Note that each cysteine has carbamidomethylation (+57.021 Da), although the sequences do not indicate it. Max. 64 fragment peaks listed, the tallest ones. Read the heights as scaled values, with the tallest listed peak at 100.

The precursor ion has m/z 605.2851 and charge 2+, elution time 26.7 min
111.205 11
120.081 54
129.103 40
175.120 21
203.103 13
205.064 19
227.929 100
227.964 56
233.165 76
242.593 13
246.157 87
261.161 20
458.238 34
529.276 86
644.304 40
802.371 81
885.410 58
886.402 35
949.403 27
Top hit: FLM(+15.99)GTDAPDAR
Match confidence: almost certain, 99%
Next best: none in contention
Modified residues: oxidation on M3
Chemical formula: C51H80N14O18S
Matched intensity: 69%
Bond coverage: 7 of 10
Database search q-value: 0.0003
From protein: Sulfatase-modifying factor 2 isoform X1 (Sumf2, A0AAX6SQ04)
Assignments: {"y2": 246.157, "y5": 529.276, "y8": 802.371, "a2": 233.165, "y9-CH4SO": 885.410, "Imm-F": 120.081, "y6": 644.304, "y4": 458.238, "y9": 949.403, "y1": 175.120, "b2": 261.161, "internal-M(+15.99)G": 205.064}

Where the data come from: The study covers Mus musculus and Heterocephalus glaber. The sample: extract: in-gel tryptic digest. Proteolytic enzyme: trypsin. Which instrument and fragmentation? Orbitrap Exploris 480 and HCD.